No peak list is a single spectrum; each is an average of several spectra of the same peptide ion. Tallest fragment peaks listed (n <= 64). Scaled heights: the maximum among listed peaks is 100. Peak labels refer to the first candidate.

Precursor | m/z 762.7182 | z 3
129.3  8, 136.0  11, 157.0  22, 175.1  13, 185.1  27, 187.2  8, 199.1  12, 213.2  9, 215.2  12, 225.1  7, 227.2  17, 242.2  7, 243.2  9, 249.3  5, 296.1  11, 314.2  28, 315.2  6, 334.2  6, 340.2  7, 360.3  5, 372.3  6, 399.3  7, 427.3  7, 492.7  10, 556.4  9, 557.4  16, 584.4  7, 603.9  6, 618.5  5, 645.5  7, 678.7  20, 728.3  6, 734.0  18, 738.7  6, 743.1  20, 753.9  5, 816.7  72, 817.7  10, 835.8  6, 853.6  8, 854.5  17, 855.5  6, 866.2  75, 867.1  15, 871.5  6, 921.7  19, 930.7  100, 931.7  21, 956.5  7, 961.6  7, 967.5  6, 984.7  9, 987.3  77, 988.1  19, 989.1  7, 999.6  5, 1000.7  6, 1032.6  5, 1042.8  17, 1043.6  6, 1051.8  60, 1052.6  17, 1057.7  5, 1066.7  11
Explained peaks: a(2) or y(1)-18 157.0, y(1) 175.1, b(2) 185.1, b(3)-18 296.1, b(3) 314.2, a(4) 399.3, b(4) 427.3, y(7)^2 492.7, b(5) 556.4, y(8)^2 557.4, y(4) 645.5, y(10)^2 678.7, y(17)^3 or y(11)-18^2 734.0, y(11)^2 743.1, y(12)^2 816.7, y(6)-18 853.6, y(6)-17 854.5, y(6)-17 isotope 855.5, y(13)^2 866.2, y(6) 871.5, y(14)-18^2 921.7, y(14)^2 930.7, y(7)-17 967.5, y(7) 984.7, y(15)^2 987.3, y(16)-18^2 1042.8, y(16)^2 1051.8
Ranking:
1. SPELEVFELEELPEQWRR - secure
Modifications: none
Molecular formula: C103H156N26O33
Order not shown by the fragments: S1-P2, L9-E10, P13-E14, Q15-R17

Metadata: Taxon: Zea mays. Fragmentation = HCD. Fragment m/z values are accurate only to about 0.5.